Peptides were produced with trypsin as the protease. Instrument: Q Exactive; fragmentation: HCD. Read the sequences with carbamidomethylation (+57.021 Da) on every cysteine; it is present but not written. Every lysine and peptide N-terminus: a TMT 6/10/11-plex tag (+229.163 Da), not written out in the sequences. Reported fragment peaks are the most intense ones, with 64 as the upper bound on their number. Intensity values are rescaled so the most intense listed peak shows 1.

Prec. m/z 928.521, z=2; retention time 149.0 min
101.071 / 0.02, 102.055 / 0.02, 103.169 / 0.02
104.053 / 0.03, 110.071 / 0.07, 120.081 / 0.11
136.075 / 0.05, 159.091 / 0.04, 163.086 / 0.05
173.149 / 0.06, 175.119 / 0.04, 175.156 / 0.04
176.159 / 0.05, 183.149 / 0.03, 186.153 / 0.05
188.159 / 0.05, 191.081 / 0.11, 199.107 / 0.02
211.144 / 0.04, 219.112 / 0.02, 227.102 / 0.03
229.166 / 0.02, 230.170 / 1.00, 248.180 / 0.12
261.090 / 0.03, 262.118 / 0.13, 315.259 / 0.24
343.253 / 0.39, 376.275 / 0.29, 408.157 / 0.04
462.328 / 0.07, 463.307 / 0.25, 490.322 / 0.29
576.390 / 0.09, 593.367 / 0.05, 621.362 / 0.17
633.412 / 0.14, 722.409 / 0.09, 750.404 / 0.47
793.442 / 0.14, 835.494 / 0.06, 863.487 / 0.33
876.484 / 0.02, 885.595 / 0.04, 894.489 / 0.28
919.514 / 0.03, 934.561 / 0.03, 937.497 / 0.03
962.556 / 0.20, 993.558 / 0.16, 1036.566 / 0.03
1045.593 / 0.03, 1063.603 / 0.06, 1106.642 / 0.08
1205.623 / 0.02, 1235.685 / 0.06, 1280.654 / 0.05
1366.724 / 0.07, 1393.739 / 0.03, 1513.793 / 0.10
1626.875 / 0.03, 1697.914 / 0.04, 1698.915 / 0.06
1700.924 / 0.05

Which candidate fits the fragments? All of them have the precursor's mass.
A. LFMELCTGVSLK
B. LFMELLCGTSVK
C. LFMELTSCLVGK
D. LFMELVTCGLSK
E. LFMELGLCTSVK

D
Matching b and y ions: 13 for A, 11 for B, 11 for C, 20 for D and 11 for E.

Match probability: 99%
Peak identities:
ion	m/z
intact tag	230.170
b_4	750.404
b_1	343.253
b_5	863.487
b_2	490.322
y_1	376.275
y_6	894.489
y_2	463.307
a_1	315.259
b_6	962.556
b_3	621.362
y_7	993.558
y_5	793.442
y_4	633.412
F immonium	120.081
y_11	1513.793
y_3	576.390
a_4	722.409
y_8	1106.642
a_2	462.328
y_10	1366.724
b_7	1063.603
y_9	1235.685
a_5	835.494
a_3	593.367
b_9	1280.654
int. FME	408.157
int. ME	261.090
M immonium	104.053
a_6	934.561
prec-H2O(2+)	919.514
b_10	1393.739
b_7-H2O	1045.593
E immonium	102.055
b_8-H2O	1205.623
y_6-H2O	876.484